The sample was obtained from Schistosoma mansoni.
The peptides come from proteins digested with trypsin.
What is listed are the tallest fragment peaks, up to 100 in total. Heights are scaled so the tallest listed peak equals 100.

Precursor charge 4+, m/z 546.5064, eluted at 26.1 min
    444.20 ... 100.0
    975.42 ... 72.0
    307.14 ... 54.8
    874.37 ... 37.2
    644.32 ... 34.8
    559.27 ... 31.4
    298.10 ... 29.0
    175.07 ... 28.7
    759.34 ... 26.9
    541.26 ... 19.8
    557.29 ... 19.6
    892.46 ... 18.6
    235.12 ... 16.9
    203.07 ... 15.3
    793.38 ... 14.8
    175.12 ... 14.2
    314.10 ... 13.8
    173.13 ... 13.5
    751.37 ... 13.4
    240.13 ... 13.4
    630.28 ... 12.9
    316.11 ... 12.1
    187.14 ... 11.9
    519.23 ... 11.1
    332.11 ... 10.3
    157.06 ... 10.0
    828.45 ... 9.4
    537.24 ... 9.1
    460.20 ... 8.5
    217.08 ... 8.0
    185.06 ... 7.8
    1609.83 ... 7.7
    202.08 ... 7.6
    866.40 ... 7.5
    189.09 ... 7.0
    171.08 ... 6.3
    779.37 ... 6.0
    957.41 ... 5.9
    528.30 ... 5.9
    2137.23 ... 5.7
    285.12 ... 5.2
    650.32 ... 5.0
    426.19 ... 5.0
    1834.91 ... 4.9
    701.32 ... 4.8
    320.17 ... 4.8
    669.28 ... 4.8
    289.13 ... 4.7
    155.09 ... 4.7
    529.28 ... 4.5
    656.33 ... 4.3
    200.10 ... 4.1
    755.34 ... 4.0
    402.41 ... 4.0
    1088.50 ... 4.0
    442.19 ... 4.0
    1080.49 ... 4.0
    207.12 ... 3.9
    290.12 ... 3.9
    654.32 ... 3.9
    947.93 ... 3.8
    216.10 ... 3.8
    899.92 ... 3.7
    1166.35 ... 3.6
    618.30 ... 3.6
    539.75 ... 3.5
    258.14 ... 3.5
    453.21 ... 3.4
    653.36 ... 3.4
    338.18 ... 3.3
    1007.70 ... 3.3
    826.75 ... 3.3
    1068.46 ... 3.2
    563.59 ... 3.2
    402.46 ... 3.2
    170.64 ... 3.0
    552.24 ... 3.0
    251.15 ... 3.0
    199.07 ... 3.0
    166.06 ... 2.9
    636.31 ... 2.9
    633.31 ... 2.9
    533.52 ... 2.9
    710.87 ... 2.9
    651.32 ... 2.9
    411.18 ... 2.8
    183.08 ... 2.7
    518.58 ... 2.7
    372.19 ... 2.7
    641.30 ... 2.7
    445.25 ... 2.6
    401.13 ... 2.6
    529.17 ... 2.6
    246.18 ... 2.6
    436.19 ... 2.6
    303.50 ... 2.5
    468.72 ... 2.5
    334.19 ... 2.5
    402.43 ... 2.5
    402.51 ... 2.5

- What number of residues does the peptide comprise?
  Number of residues: 19.

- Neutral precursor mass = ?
  2181.996 Da, found by subtracting 1.00728 from the m/z and multiplying the difference by 4.

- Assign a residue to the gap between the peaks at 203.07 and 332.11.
  A difference of 129.04 is observed; it matches glutamate (E), residue mass 129.04.

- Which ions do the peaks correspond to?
  - 444.20: y3
- 975.42: y8
- 307.14: y2
- 874.37: y7
- 644.32: y5
- 559.27: b5
- 298.10: int. HC(+57.02)
- 175.07: a2
- 759.34: y6
- 541.26: b5-H2O
- 557.29: y4
- 235.12: int. PH
- 203.07: b2
- 793.38: b7
- 314.10: b3-H2O
- 240.13: int. EK-H2O
- 332.11: b3
- 537.24: int. PHSNT
- 460.20: b4
- 217.08: int. SE
- 185.06: b2-H2O
- 202.08: int. SN
- 189.09: int. SE-CO
- 957.41: y8-H2O
- 650.32: int. PHSNTI
- 426.19: y3-H2O
- 320.17: int. SIH-H2O
- 289.13: y2-H2O
- 656.33: b6
- 755.34: y13-H2O++
- 1088.50: y9
- 442.19: b4-H2O
- 207.12: int. PH-CO
- 290.12: y2-NH3
- 216.10: int. NT
- 258.14: int. EK
- 453.21: int. DSIH
- 338.18: int. SIH
- 251.15: int. IH
- 199.07: int. SE-H2O
- 411.18: int. IHC(+57.02)
- 436.19: int. PHSN
- 334.19: int. VPH

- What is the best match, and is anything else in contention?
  {"DSEKVPHSNTITDDSIHC(+57.02)K": "confident"}